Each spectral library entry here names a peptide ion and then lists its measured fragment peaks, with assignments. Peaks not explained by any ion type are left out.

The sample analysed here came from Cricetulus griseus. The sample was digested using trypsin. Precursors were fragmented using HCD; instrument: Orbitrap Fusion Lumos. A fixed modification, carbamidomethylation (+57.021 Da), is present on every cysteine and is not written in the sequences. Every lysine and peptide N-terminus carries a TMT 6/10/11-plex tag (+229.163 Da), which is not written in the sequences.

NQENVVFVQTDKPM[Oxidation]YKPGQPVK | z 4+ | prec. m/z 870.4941
120.081 9 immonium F
230.170 100 intact tag
283.140 4 int(PGQ)
344.214 15 b1
376.276 31 y1
444.277 4 a2
472.271 10 b2
475.344 4 y2
572.397 58 y3
573.320 4 a3
601.314 16 b3
606.397 5 y7 2+
715.357 39 b4
757.477 7 y5
786.431 11 a5
814.426 44 b5
854.530 51 y6
913.494 44 b6
931.015 8 b12 2+
931.517 15 b12 2+ 13C
1060.562 20 b7
1159.630 13 b8
1287.691 4 b9
1486.743 4 b11-NH3
1503.765 13 b11
1504.768 16 b11 13C
Posterior probability: 99%

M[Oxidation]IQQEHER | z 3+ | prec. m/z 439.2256
158.092 20 y1-NH3
175.119 79 y1
221.114 25 y3 2+
230.170 100 intact tag
304.162 49 y2
377.206 82 b1
426.291 47 b2-CH4SO
441.221 67 y3
462.293 15 a2
490.290 33 b2
552.254 15 y4-H2O
554.351 23 b3-CH4SO
570.263 38 y4
618.346 13 b3
681.295 22 y5-NH3
698.322 26 y5
826.382 11 y6
Posterior probability: 99%

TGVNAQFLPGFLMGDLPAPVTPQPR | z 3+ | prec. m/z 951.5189
120.081 25 immonium F
141.102 3 int(PA-CO)
155.082 18 int(PG)
169.097 5 int(PA)
169.134 8 int(PV-CO)
172.108 2 int(AQ-CO)
175.119 4 y1
197.129 6 int(PV)
200.103 3 int(AQ)
211.144 2 int(LP)
226.119 7 int(PQ)
230.171 16 intact tag
233.165 3 int(FL-CO)
245.132 2 int(LM)
255.146 15 y2-NH3
261.160 2 int(FL)
266.150 3 int(PAP)
268.166 2 int(LPG)
272.172 8 y2
280.166 4 int(PVT-H2O)
298.177 7 int(PVT)
302.151 30 int(PGF)
304.097 7 int(MGD)
318.182 2 int(GFL)
331.219 4 b1
365.219 3 int(PAPV)
397.730 3 y7 2+
415.234 10 int(FLPG)
417.181 2 int(LMGD)
459.313 4 a3
466.267 2 int(PAPVT)
480.258 7 y4-NH3
487.309 15 b3
497.284 20 y4
523.289 2 int(PVTPQ)
546.276 3 int(PGFLM)
573.357 2 a4
581.306 2 y5-NH3
598.332 17 y5
601.352 29 b4
603.296 2 int(PGFLMG)
644.394 6 a5
672.389 21 b5
697.399 4 y6
772.452 13 a6
777.427 3 y7-NH3
783.421 2 b6-NH3
794.453 29 y7
800.447 78 b6
865.490 5 y8
919.521 22 a7
930.494 3 b7-NH3
944.533 2 y9-H2O
945.517 5 parent-H2O 3+
947.516 74 b7
962.543 100 y9
1032.605 13 a8
1043.575 3 b8-NH3
1060.600 60 b8
1075.627 24 y10
1190.654 5 y11
1214.675 5 b10
1247.677 13 y12
1333.749 2 a11
1361.739 3 b11
1378.717 10 y13
1491.801 5 y14
1792.943 6 y17
Posterior probability: 99%

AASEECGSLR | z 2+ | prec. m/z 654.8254
133.043 12 immonium C(cam)
157.108 4 y1-H2O
158.092 18 y1-NH3
173.129 10 int(SL-CO)
175.119 89 y1
199.072 4 int(SE-H2O)
201.124 6 int(SL)
217.082 5 int(SE)
218.060 4 int(CG)
230.170 100 intact tag
271.177 25 y2-NH3
273.213 36 a1
287.081 10 int(CGS-H2O)
288.203 11 y2
290.081 4 int(EC)
301.208 58 b1
305.092 11 int(CGS)
344.251 14 a2
346.125 4 int(SEE)
357.225 5 y3-H2O
358.209 7 y3-NH3
372.245 34 b2
375.236 3 y3
415.230 7 y4-NH3
417.161 3 int(ASEE)
431.281 5 a3
432.256 11 y4
434.134 3 int(ECGS)
441.265 4 b3-H2O
459.276 30 b3
560.325 17 a4
570.310 6 b4-H2O
575.261 12 y5-NH3
588.320 70 b4
592.288 47 y5
645.820 30 parent-H2O 2+
646.313 4 parent-NH3 2+
689.367 20 a5
699.352 8 b5-H2O
703.318 7 y6-H2O
704.305 5 y6-NH3
717.362 77 b5
721.331 34 y6
849.398 19 a6
850.372 14 y7
877.393 26 b6
916.403 4 b7-H2O
919.398 4 y8-H2O
934.415 40 b7
937.405 40 y8
990.429 5 y9-H2O
993.451 32 a8
1003.436 28 b8-H2O
1008.443 65 y9
1021.446 54 b8
Posterior probability: 99%